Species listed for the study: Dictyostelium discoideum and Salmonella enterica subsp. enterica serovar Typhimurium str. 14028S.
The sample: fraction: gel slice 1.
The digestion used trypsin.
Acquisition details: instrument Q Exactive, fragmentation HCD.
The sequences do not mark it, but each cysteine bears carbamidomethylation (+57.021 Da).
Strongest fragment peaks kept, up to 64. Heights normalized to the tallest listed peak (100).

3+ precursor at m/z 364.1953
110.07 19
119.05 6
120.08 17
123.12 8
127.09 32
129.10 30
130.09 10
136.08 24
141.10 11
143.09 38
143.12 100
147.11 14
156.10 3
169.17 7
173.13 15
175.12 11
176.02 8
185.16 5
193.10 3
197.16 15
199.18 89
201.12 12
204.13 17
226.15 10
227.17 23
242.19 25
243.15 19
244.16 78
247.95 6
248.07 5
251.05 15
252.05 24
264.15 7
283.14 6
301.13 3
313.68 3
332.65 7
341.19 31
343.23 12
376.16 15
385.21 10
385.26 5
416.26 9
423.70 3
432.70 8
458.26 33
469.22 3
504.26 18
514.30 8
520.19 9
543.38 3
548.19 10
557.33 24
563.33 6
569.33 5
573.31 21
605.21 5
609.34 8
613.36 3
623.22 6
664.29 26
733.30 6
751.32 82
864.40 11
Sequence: ILLSCYHGK - 0.99
Modified residues: only the fixed ones
Molecular formula: C49H79N13O13S
Calculated mass: 1089.5641 Da
Share of listed intensity explained: 40%
Bonds covered: 7 of 8
Protein match: NACHT domain-containing protein (DDB_G0293032, Q54CE3)
Neutral mass: 1089.564 Da
Stretches of unproven order: none
Peaks accounted for: 147.11: y1, 204.13: y2, 341.19: y3, 504.26: y4, 664.29: y5, 332.65: y5 2+, 751.32: y6, 376.16: y6 2+, 864.40: y7, 432.70: y7 2+, 227.17: b2, 129.10: y1-H2O, 130.09: y1-NH3, 733.30: y6-H2O, 423.70: y7-H2O 2+, 199.18: a2, 548.19: int(SCYH), 110.07: imm H, 136.08: imm Y